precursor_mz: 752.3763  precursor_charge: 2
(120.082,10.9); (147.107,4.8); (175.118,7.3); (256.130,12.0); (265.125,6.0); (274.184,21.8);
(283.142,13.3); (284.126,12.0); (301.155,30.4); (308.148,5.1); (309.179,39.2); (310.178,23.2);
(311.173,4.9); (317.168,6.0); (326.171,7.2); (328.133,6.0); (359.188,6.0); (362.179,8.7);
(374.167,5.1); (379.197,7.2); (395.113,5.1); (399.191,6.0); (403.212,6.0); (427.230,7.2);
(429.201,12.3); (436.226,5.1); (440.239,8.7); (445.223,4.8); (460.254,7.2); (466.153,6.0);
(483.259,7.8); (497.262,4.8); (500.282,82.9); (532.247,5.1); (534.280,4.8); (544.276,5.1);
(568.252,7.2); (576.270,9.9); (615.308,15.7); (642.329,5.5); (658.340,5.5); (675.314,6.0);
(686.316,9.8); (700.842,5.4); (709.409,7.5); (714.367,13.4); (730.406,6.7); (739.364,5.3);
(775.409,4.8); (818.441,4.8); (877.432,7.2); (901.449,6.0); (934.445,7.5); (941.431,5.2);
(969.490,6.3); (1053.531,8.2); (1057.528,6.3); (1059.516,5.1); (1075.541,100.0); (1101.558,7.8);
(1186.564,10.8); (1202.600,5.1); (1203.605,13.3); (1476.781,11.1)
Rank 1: NSVQPTYVDPEVR
ID confidence: 0.99
Modifications: none
Precursor mass error: +1.0 ppm
Explained intensity: 50%
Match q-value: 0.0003
Peak identities: {"175.118": "y1+", "274.184": "y2+", "283.142": "b3-H2O+", "284.126": "b3-NH3+", "301.155": "b3+", "326.171": "internal PEV", "429.201": "b4+", "483.259": "y4-NH3+", "500.282": "y4+", "615.308": "y5+", "714.367": "y6+", "877.432": "y7+", "1057.528": "y9-H2O+", "1075.541": "y9+", "1186.564": "y10-NH3+", "1203.605": "y10+"}

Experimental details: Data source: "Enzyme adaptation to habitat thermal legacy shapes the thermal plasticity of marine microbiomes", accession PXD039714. Sample conditions: organism: marine sediment microbial community; material: marine sediment proteome. For digestion, trypsin was used. Instrument used: TripleTOF 5600.